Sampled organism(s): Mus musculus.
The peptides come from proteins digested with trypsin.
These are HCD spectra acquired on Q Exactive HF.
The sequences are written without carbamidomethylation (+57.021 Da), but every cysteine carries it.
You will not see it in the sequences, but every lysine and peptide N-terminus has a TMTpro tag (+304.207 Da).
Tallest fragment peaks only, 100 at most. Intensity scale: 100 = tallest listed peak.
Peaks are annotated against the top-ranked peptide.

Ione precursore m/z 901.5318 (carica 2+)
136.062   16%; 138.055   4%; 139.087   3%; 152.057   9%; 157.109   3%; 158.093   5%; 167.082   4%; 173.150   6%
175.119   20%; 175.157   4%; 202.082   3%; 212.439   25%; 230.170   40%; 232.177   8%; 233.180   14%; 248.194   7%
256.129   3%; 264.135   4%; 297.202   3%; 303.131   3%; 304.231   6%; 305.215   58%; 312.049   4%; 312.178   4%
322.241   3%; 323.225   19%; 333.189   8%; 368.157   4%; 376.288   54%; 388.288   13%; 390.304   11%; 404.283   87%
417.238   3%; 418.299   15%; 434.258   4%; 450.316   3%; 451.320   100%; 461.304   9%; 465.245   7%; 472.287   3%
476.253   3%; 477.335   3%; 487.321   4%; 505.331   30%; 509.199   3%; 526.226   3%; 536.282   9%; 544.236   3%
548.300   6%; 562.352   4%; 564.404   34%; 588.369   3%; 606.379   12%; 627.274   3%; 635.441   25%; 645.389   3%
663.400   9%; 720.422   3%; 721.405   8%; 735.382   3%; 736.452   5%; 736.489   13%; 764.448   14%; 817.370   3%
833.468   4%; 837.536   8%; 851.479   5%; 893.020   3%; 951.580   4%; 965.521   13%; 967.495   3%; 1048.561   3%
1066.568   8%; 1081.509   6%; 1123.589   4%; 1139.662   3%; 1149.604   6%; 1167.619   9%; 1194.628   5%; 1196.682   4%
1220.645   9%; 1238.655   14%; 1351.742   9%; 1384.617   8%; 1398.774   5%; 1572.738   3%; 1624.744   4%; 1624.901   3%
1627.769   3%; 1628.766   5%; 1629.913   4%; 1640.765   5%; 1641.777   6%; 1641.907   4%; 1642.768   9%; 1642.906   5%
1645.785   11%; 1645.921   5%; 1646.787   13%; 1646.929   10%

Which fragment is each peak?
y1 +K 451.320
y2 +I 564.404
y3 +A 635.441
y4 +T 736.489
y5 +T 837.536
y6 +N 951.580
y8 +TS 1139.662
y9 +G 1196.682
y11 +TT 1398.774
b1 +V 404.283
b2 +T 505.331
b3 +T 606.379
b4 +G 663.400
b5 +T 764.448
b6 +S 851.479
b7 +N 965.521
b8 +T 1066.568
b9 +T 1167.619
b10 +A 1238.655
b11 +I 1351.742
b2-H2O 487.321
b3-H2O 588.369
b4-H2O 645.389
b6-H2O 833.468
b8-H2O 1048.561
b9-H2O 1149.604
b10-H2O 1220.645
a1 376.288
a2 477.335
a5 736.452
parent-NH3 2+ 893.020
int. SN 202.082
int. TSN 303.131
cleaved tag 305.215

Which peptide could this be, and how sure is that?
VTTGTSNTTAIK
Confidence: 0.99

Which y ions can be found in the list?
y1, y2, y3, y4, y5, y6, y8, y9 and y11.

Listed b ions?
b1, b2, b3, b4, b5, b6, b7, b8, b9, b10 and b11.

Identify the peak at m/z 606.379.
m/z 606.379 represents b3, namely the first 3 residues (VTT), charge 1+.